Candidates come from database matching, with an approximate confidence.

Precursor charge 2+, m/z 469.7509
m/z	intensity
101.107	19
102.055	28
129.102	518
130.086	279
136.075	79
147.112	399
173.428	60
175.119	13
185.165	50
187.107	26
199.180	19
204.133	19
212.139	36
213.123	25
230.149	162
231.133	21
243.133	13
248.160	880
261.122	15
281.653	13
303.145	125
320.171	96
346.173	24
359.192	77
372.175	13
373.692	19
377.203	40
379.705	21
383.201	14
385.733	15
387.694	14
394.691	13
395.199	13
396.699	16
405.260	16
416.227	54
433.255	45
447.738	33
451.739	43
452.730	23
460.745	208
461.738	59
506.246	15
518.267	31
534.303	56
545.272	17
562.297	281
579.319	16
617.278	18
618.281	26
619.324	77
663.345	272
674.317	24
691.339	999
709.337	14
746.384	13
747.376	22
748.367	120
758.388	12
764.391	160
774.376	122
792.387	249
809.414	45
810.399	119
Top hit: YRIEETK
Reliability: confident, 99%
Other possibilities: none found
Mods: none | Calculated monoisotopic mass: 937.4869 Da | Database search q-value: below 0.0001
Peak identities: 691.339 b5+; 248.160 y2+; 129.102 y1-H2O+; 147.112 y1+; 562.297 b4+; 130.086 y1-NH3+; 663.345 a5+; 792.387 b6+; 460.745 parent-H2O++; 230.149 y2-H2O+; 764.391 a6+; 303.145 b2-NH3+; 774.376 b6-H2O+; 320.171 b2+; 136.075 imm(Y); 359.192 y3-H2O+; 619.324 y5+; 534.303 a4+; 416.227 b3-NH3+; 433.255 b3+; 377.203 y3+; 102.055 imm(E); 674.317 b5-NH3+; 346.173 b5++; 231.133 y2-NH3+; 379.705 y6-NH3++; 101.107 imm(K); 545.272 b4-NH3+; 405.260 a3+; 396.699 b6++; 506.246 y4+; 387.694 b6-H2O++; 372.175 int. IEE; 281.653 b4++; 243.133 int. IE

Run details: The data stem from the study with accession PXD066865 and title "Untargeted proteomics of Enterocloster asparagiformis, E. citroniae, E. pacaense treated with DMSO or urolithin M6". Recorded for this sample: material: cell lysate; treatment: vehicle (DMSO); time: 4 h. Cleaved with trypsin. Source instrument: Orbitrap Fusion.